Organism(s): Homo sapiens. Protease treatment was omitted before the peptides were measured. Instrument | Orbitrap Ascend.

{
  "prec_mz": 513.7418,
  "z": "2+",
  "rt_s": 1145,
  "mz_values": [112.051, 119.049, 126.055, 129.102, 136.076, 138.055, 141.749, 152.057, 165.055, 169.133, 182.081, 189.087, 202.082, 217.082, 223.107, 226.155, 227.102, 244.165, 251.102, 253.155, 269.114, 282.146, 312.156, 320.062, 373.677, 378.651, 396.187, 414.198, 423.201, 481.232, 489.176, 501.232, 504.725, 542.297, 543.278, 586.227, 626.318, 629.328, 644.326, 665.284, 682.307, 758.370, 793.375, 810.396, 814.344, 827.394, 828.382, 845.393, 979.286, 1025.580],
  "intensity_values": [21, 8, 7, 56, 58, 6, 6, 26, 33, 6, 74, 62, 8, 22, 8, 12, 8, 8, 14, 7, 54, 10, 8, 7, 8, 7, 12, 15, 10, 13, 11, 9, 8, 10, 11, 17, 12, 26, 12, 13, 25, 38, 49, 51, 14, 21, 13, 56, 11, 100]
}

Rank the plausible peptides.
SEKPTTNSY
Confidence: 99%

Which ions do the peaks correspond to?
136.076,imm. Y
182.081,y1
189.087,a2
202.082,internal NS
217.082,b2
226.155,internal KP
251.102,y2-H2O
269.114,y2
414.198,b8-H2O++
423.201,b8++
501.232,internal PTTNS
543.278,b5
626.318,b6-H2O
644.326,b6
665.284,y6-NH3
682.307,y6
758.370,b7
793.375,y7-NH3
810.396,y7
827.394,b8-H2O
828.382,b8-NH3
Likely interfering peptide: DPVEPHGEM[+15.9949]/2 at m/z 513.71, with b3 312.156, y4 489.176, y5 586.227, y7 814.344